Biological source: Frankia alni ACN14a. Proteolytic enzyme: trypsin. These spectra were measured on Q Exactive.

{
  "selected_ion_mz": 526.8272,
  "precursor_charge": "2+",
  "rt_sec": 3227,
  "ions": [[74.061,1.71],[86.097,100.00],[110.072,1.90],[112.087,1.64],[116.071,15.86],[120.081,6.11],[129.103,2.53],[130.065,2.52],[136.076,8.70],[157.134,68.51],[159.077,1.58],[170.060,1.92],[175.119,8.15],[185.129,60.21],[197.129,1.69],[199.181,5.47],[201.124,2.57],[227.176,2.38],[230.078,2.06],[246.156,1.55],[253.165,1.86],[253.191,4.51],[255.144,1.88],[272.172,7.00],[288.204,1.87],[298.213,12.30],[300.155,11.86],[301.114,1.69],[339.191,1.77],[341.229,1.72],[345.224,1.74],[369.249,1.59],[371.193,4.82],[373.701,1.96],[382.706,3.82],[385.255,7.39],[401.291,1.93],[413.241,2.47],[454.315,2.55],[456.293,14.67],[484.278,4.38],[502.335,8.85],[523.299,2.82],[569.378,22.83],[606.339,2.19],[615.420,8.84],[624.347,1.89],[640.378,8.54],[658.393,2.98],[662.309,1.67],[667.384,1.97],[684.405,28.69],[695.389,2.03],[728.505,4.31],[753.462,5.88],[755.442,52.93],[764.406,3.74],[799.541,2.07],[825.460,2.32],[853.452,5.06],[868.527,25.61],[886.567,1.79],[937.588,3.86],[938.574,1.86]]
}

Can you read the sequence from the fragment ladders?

Neutral precursor mass: 1051.640 Da, from m/z 526.8272 at charge 2+.

y fragments, read from the C-terminus, starting with one water and one proton (19.018):
y1 116.071: +97.053 = P
y2 272.172: +156.101 = R
y3 385.255: +113.083 = L/I
y4 456.293: +71.038 = A
y5 569.378: +113.085 = L/I
y6 684.405: +115.027 = D
y7 755.442: +71.037 = A
y8 868.527: +113.085 = L/I
How far from the last y ion to MH+? 184.12 = possibly A + L/I

b ladder, starting at 1.007 for a proton, read from the N-terminus:
b2 185.129: +184.122 = possibly A + L/I
b3 298.213: +113.084 = L/I
b4 369.249: +71.036 = A
b5 484.278: +115.029 = D
b? 937.588: +453.310 = a gap that this step does not resolve
Gap from the last b ion to MH+ - H2O: 97.05 = P

These steps get as far as <184.122>LADLALRP, leaving the gaps open. Read L as L or I.

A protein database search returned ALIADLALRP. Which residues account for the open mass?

Gap 184.122 -> AL (184.121)
Peptide mass: 1051.639 Da (calculated).

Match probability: 99%
Ion assignments: 86.097 L/I immonium; 112.087 R-17 immonium; 116.071 y_1; 157.134 a_2; 185.129 b_2; 199.181 internal LI-28; 227.176 internal LI; 255.144 y_2-17; 272.172 y_2; 298.213 b_3; 300.155 internal IAD; 341.229 internal ALR; 369.249 b_4; 371.193 internal ADLA; 385.255 y_3; 413.241 internal LIAD; 454.315 internal LALR; 456.293 y_4; 484.278 b_5; 569.378 y_5; 667.384 y_6-17; 684.405 y_6; 755.442 y_7; 868.527 y_8; 937.588 b_9
Probably mixed in: RPTPATASALLTLLR/3 at m/z 527.65, with 175.119 y_1; 288.204 y_2; 401.291 y_3; 502.335 y_4; 523.299 b_5; 615.420 y_5; 624.347 b_6; 695.389 b_7; 728.505 y_6; 799.541 y_7; 853.452 b_9; 886.567 y_8